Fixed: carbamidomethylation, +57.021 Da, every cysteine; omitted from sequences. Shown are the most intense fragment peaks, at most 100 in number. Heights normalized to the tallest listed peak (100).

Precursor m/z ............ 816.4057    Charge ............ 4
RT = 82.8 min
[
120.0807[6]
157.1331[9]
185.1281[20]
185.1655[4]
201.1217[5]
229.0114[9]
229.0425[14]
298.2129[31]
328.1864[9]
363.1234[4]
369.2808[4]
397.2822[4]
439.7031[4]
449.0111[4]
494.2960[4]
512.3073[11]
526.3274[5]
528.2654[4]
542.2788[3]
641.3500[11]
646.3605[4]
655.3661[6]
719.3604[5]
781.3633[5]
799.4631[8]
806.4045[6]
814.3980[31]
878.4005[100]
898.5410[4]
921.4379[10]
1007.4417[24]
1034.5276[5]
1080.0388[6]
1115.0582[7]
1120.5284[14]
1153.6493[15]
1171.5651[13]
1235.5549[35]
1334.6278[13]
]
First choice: VPTISINKTEGCHIYLSEDALDCEIVSAK
Confidence: toss-up, 60%
Neutral mass: 3261.594 Da
Matched peaks:
y2-NH3	201.12
b13 2+	719.36
y7	806.40
y8	921.44
y9	1034.53
b20 2+	1115.06
b21 2+	1171.57
Probably mixed in: AILVDLEPGTM[Oxidation]DSVR (2+), giving b2 185.13, b3 298.21, b4 397.28, b5 512.31, y8 878.40, y9 1007.44, y10 1120.53, y11 1235.55, y12 1334.63

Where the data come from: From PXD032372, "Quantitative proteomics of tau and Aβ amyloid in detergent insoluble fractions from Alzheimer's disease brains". Sample: Homo sapiens. Recorded for this sample: material: frontal cortex; clinical group: Alzheimer's disease. Proteolysis was carried out with trypsin. The instrument in this experiment was Orbitrap Eclipse; ions were fragmented by HCD.